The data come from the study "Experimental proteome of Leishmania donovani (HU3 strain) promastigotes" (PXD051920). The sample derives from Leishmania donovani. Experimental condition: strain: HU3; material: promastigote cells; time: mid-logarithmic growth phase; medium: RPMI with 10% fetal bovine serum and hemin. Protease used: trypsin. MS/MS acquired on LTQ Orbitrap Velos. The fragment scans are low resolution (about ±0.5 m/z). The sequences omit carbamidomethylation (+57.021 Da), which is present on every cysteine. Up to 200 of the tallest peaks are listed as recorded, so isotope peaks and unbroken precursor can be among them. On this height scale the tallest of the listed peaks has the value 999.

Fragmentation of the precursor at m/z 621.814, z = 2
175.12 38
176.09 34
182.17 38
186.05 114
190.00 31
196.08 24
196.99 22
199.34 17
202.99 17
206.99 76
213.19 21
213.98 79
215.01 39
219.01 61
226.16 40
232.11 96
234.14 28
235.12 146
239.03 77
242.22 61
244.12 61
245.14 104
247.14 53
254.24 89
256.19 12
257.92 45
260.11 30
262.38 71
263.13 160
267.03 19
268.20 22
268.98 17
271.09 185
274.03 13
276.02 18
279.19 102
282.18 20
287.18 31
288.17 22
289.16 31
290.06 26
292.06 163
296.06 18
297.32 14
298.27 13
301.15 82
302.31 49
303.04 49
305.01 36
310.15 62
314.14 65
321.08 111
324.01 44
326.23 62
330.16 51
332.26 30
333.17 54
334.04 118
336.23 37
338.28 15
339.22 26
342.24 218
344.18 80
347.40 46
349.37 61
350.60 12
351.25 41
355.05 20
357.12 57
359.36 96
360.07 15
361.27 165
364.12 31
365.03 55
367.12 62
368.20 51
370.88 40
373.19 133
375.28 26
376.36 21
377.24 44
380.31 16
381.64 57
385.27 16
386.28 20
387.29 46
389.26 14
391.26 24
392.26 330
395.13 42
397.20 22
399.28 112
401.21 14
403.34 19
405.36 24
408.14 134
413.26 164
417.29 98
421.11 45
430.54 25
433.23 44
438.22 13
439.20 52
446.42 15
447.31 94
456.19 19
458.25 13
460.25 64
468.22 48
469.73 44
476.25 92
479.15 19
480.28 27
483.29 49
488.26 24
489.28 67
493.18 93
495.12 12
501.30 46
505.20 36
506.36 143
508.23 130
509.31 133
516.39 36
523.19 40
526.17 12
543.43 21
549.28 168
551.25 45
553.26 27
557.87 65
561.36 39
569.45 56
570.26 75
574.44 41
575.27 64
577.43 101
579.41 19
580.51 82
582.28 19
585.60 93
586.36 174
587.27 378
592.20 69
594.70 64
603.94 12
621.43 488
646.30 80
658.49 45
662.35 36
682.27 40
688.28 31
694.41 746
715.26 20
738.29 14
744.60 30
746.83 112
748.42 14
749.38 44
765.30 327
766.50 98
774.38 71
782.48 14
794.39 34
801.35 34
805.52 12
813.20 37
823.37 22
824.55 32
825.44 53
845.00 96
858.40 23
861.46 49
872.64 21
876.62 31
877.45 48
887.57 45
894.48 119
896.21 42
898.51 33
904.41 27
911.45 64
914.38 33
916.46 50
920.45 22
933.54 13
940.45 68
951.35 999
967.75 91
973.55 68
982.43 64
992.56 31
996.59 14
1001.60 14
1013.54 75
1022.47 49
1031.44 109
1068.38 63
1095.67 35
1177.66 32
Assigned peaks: 175.12 = y(1), 439.20 = y(3), 694.41 = y(6), 765.30 = y(7), 894.48 = y(8), 951.35 = y(9), 476.25 = y(9)^2+, 292.06 = b(2), 549.28 = b(5), 646.30 = b(6), 359.36 = b(7)^2+, 1068.38 = b(10), 508.23 = y(4)-18, 460.25 = b(4)-18, 321.08 = a(3), 766.50 = y(7) M+1
Suggested sequence: YKGEAPASYTR (very strong, 99%)
PTMs: none
Formula: C55H83N15O18
Theoretical neutral mass: 1241.6041 Da
Share of listed intensity explained: 25%
Bond coverage: 8 of 10
Neutral mass: 1241.613 Da
Residues the ladder does not order: Y1-K2, Y9-T10